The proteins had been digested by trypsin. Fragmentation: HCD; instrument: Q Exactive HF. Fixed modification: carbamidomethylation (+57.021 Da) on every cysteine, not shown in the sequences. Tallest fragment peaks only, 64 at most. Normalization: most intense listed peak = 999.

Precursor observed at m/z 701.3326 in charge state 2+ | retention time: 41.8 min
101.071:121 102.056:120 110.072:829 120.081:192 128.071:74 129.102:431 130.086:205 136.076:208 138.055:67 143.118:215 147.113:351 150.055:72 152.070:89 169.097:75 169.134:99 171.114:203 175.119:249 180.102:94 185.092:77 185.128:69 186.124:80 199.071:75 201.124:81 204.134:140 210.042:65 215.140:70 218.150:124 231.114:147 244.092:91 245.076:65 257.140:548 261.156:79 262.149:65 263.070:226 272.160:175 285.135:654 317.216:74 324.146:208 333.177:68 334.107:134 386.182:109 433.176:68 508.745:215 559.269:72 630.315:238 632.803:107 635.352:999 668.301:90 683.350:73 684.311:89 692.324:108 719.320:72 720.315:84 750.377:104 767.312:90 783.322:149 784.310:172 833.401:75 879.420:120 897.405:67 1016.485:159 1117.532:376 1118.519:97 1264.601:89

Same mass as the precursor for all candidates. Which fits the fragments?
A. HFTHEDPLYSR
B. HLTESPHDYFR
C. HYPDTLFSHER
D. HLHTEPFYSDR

Best fit: A

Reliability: confident
Ions assigned: 635.352 = y5 | 110.072 = imm. H | 285.135 = b2 | 257.140 = a2 | 1117.532 = y9 | 175.119 = y1 | 508.745 = y8(2+) | 136.076 = imm. Y | 120.081 = imm. F | 1016.485 = y8 | 102.056 = imm. E | 879.420 = y7 | 386.182 = b3 | 692.324 = prec-18(2+) | 632.803 = y10(2+) | 750.377 = y6 | 767.312 = b6 | 1264.601 = y10 | 559.269 = y9(2+) | 262.149 = y2 | 245.076 = internal ED